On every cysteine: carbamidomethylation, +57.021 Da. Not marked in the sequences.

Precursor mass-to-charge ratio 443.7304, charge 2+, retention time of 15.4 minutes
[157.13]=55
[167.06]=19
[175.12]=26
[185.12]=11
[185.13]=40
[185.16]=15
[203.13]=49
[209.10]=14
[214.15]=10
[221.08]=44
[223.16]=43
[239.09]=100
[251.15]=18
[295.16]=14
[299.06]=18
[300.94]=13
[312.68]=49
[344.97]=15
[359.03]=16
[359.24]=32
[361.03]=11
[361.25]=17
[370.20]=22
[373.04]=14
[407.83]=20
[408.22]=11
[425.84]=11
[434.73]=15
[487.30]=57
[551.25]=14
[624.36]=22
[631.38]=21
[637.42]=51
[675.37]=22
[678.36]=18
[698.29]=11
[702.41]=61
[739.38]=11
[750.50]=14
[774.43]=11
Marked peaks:
y4: 487.30
y5²⁺: 312.68
y3: 359.24
y1: 175.12
y6²⁺: 370.20
y5: 624.36
precursor-H2O²⁺: 434.73
y6: 739.38
Candidate: FDHQALR
Certainty: very high
PTMs: none
Chemical formula: C39H59N13O11
Matched intensity: 23%
Bond coverage: 5 of 6
Observed mass: 885.446 Da
Stretches of unproven order: A5-L6

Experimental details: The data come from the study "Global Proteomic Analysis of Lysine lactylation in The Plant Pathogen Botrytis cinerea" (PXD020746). Proteome-wide survey of lysine lactylation in the necrotrophic plant pathogen Botrytis cinerea. Mycelial proteins from a pooled set of cultures were digested, lactylated peptides were enriched with a pan anti-lactyllysine antibody and identified by LC-MS/MS; there is no comparison between conditions. Conditions of this sample: organism: Botrytis cinerea; strain: B05.10; material: mycelium; genotype: wild type; medium: YEPD; extract: anti-lactyllysine enriched tryptic peptides. The protease here was trypsin. Instrument: Q Exactive HF, HCD.